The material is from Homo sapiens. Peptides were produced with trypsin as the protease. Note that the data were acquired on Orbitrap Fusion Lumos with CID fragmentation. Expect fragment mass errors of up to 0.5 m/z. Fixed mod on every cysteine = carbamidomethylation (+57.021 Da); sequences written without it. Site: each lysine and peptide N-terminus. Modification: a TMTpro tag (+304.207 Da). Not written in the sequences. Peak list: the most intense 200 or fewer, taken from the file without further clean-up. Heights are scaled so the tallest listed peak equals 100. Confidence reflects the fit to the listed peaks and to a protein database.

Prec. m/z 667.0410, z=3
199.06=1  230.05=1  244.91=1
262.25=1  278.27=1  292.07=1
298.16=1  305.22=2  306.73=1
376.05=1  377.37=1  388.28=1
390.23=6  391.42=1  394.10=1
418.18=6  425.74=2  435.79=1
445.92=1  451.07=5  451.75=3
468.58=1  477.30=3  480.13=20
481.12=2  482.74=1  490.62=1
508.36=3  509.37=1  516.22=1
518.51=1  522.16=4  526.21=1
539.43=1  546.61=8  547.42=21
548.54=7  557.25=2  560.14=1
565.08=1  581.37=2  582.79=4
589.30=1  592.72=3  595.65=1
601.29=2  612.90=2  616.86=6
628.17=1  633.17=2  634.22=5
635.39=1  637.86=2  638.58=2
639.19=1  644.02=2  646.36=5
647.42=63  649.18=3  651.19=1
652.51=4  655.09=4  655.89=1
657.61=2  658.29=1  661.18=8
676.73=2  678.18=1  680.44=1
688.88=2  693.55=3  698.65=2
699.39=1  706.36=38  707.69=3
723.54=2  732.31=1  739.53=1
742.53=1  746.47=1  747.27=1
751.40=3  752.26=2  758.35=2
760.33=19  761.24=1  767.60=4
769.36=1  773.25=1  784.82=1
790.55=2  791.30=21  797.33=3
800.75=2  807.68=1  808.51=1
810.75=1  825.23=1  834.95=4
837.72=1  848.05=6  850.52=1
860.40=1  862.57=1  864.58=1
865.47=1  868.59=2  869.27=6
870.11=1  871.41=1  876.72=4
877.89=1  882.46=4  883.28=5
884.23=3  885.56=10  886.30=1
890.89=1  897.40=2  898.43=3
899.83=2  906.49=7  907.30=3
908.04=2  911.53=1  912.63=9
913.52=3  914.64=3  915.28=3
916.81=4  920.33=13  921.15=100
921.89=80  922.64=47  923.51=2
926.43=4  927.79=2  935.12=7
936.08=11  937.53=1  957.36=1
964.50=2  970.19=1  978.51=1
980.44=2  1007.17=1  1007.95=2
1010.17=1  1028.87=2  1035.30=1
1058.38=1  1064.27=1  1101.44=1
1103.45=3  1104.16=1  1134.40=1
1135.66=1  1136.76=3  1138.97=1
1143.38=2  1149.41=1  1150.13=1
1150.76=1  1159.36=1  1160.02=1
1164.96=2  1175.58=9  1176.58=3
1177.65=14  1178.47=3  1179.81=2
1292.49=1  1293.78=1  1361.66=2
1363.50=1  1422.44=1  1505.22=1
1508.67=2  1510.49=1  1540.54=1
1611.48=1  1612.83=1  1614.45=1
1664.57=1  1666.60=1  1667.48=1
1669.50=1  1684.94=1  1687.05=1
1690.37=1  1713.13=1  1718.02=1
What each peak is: y5²⁺ = 305.22, a1 = 390.23, y4 = 480.13, y4+i = 481.12, b4²⁺ = 547.42, b5²⁺ = 582.79, b6²⁺ = 647.42, precursor-H2O³⁺ = 661.18, y6 = 706.36, b8²⁺ = 760.33, y11²⁺ = 791.30, y8 = 906.49, y8+i = 907.30, b11²⁺ = 912.63
First choice: IKNEAEPEFASR
Certainty: 0.99
Other possibilities: nothing close
PTMs: only the fixed ones
Mass error: -1.0 ppm
Intensity explained: 27%
Bonds covered: 7 of 11
Protein match: Dystrophin (DMD, P11532)
Position in protein: 1115-1126
Precursor neutral mass: 1998.101 Da
Residues the ladder does not order: K2-E4, F9-S11